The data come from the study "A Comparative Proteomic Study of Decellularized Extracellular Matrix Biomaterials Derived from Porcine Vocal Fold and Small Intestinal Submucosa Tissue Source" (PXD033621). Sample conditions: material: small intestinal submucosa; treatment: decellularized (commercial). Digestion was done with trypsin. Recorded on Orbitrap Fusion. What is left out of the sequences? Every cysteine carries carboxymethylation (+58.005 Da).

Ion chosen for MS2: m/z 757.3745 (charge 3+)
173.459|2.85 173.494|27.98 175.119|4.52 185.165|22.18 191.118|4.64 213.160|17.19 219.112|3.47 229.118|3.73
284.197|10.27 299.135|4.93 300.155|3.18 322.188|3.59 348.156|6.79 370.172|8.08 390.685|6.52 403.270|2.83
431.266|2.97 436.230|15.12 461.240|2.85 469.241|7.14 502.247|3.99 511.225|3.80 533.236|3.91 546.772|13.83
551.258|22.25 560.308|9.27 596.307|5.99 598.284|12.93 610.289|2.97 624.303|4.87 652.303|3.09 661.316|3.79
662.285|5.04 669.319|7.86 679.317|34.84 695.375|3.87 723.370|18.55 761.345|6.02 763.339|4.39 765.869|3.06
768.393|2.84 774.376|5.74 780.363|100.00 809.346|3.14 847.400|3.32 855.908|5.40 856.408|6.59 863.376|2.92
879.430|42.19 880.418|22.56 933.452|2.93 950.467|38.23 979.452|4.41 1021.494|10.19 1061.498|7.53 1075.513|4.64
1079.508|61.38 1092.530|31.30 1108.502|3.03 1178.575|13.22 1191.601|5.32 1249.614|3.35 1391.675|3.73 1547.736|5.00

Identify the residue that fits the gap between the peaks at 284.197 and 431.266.
The interval measures 147.069 and matches phenylalanine (F), residue mass 147.068.

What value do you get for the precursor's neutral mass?
Result 2269.102 Da; calc: (m/z − 1.00728) × 3.

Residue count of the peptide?
Residues: 20.

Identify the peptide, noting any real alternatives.
LVAFEYPSNAVEAVTQDNFR
Conf.: 99%

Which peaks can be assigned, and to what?
175.12 y1
322.19 y2
436.23 y3
551.26 y4
679.32 y5
780.36 y6
390.69 y6²⁺
879.43 y7
950.47 y8
1079.51 y9
1178.58 y10
1249.61 y11
1547.74 y14
774.38 y14²⁺
855.91 y15²⁺
213.16 b2
284.20 b3
431.27 b4
560.31 b5
723.37 b6
1021.49 b9
1092.53 b10
1191.60 b11
1391.68 b13
662.29 y5-NH3
763.34 y6-NH3
1061.50 y9-H2O
765.87 y14-NH3²⁺
847.40 y15-NH3²⁺
1075.51 b10-NH3
185.17 a2
403.27 a4
695.38 a6
191.12 int(AF-CO)
219.11 int(AF)
229.12 int(VE)
299.14 int(PSN)
300.16 int(AVE)
348.16 int(AFE)
370.17 int(PSNA)
469.24 int(PSNAV)
598.28 int(PSNAVE)
856.41 y15²⁺ isotope

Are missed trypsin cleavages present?
None were missed.

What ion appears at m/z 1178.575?
Peak at m/z 1178.575, assigned y10: the last 10 residues (VEAVTQDNFR), charge 1+.